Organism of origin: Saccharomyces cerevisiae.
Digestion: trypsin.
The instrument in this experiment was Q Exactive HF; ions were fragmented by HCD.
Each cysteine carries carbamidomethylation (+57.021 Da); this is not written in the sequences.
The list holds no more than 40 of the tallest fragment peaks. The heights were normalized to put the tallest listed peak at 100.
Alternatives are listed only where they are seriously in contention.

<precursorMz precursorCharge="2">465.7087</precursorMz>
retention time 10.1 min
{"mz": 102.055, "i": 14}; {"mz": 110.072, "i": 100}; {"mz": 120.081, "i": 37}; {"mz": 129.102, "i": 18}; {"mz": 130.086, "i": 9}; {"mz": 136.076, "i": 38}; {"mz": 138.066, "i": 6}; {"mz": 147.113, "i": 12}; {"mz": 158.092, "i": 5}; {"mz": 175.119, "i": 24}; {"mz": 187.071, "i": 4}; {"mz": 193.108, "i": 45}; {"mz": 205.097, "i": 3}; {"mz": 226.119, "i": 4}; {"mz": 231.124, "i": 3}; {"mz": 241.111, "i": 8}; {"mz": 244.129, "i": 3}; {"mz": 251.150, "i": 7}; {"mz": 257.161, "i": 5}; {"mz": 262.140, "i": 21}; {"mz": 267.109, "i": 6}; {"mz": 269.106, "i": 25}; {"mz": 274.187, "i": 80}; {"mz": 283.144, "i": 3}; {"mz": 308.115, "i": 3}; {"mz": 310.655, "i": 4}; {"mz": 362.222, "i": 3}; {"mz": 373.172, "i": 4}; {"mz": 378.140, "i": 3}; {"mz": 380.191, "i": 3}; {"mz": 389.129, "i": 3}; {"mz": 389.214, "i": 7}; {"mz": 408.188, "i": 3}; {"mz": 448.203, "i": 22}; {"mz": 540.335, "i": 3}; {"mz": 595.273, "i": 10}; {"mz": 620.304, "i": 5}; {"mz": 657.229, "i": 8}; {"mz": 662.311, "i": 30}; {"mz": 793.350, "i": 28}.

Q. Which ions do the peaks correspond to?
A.
175.12 y1+
274.19 y2+
389.21 y3+
662.31 y6+
793.35 y7+
269.11 b2+
657.23 b6+
158.09 y1-NH3+
257.16 y2-NH3+
308.12 b3-H2O+
241.11 a2+
389.13 internal-GTDD
110.07 immonium H

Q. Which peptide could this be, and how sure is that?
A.
* HMGTDDVR (99%)